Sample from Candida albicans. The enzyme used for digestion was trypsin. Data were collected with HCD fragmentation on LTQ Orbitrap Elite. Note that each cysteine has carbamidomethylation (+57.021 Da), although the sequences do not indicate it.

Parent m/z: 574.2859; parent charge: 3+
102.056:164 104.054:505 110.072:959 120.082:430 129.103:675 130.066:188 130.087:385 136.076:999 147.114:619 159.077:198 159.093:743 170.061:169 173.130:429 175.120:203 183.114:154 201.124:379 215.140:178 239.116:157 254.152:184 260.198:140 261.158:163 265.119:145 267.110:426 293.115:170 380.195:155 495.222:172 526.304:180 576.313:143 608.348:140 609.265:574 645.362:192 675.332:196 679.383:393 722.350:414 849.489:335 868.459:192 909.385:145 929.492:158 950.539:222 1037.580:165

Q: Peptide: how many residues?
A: Residue count: 14.

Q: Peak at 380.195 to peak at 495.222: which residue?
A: For a gap of 115.027, the match is aspartate (D), with residue mass 115.027.

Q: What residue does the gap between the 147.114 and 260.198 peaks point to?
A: Observed difference: 113.084. Matching residue: leucine or isoleucine (L/I). Residue mass: 113.084.

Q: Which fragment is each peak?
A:
y1 +K 147.114
y2 +L 260.198
y4 +HE 526.304
y7 +ENV 868.459
b2 +HE 267.110
b3 +I 380.195
b4 +D 495.222
b5 +N 609.265
b6 +L 722.350
y1-H2O 129.103
y1-NH3 130.087
y5-NH3 608.348
a2 239.116
imm. E 102.056
imm. M 104.054
imm. H 110.072

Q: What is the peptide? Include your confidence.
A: HEIDNLMENVHELK
Reliability: 99%
Next best: nothing close

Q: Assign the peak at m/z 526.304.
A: The signal at m/z 526.304 is annotated y4: the last 4 residues (HELK), charge 1+.

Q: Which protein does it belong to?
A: CDP-diacylglycerol--glycerol-3-phosphate 3-phosphatidyltransferase (PEL1, A0A1D8PQL5), residues 439 to 452.